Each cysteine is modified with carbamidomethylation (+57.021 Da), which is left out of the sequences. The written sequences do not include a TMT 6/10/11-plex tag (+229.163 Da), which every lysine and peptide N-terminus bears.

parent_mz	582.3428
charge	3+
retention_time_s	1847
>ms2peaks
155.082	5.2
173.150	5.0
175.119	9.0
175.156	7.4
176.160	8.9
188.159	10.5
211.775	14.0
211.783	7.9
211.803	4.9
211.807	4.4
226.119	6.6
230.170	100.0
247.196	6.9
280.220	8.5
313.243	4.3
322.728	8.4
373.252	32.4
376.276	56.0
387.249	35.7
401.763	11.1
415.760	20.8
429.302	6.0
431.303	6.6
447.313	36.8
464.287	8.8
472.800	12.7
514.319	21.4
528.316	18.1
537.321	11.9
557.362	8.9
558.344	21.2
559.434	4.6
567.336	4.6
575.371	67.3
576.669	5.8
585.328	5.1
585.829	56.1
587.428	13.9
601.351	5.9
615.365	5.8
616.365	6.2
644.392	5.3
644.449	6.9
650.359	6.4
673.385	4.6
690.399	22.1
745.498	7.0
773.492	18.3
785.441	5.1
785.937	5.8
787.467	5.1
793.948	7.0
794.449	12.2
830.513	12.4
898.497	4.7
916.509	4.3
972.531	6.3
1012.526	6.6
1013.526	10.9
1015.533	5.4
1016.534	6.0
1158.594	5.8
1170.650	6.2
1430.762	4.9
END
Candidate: KGEGPQN[Deamidated]QAK
Confidence: confident, 99%
Modified residues: deamidation on N7 | Elemental formula: C67[13C]12H132N17[15N]3O23 | Monoisotopic mass: 1744.0088 Da | Bonds covered: 9 of 9 | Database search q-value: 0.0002 | Protein: Ribosome-binding protein 1 (Rrbp1, Q99PL5) | Location: 662-671 | Protein's organism: Mus musculus
Fragment ions: int. GP at 155.082, int. PQ at 226.119, whole tag at 230.170, b(2) 2+ at 322.728, y(1) at 376.276, b(3) 2+ at 387.249, b(4) 2+ at 415.760, y(2)-H2O at 429.302, y(2) at 447.313, b(5) 2+ at 464.287, b(6) 2+ at 528.316, y(3)-H2O at 557.362, y(3)-NH3 at 558.344, a(1) at 559.434, y(3) at 575.371, prec-NH3 3+ at 576.669, b(7) 2+ at 585.829, b(1) at 587.428, b(2) at 644.449, y(4) at 690.399, a(3) at 745.498, b(3) at 773.492, b(4) at 830.513, y(7) at 972.531, y(9) at 1158.594, b(7) at 1170.650

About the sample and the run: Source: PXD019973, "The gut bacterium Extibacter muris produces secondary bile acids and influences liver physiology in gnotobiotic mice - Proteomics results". The material is from Mus musculus. Conditions of this sample: material: liver. The proteins underwent trypsin digestion. For these measurements the instrument was Q Exactive HF.